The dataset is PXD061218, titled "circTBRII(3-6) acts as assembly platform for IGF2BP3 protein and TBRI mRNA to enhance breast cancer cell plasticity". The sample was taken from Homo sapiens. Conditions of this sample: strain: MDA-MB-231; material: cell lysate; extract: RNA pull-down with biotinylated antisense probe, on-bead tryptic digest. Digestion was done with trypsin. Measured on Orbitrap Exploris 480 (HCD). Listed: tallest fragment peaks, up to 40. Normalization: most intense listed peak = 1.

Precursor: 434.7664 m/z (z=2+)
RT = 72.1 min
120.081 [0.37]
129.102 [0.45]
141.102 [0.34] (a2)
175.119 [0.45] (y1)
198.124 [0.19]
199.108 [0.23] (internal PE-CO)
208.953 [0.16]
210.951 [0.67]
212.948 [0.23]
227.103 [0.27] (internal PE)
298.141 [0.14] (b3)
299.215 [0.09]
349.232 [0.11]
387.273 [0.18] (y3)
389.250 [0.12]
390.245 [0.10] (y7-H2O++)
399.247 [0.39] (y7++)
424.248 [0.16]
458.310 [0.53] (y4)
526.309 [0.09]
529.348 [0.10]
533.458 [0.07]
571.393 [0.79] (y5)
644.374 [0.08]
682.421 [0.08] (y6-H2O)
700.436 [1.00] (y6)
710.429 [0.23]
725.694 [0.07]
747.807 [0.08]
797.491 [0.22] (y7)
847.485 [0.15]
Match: APELALVR - near certain, 99%
Molecular formula: C39H69N11O11 | Mass error: +0.5 ppm | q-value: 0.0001 | Source protein: 1-phosphatidylinositol 4,5-bisphosphate phosphodiesterase delta-3 (PLCD3, Q8N3E9) | Taxon: Homo sapiens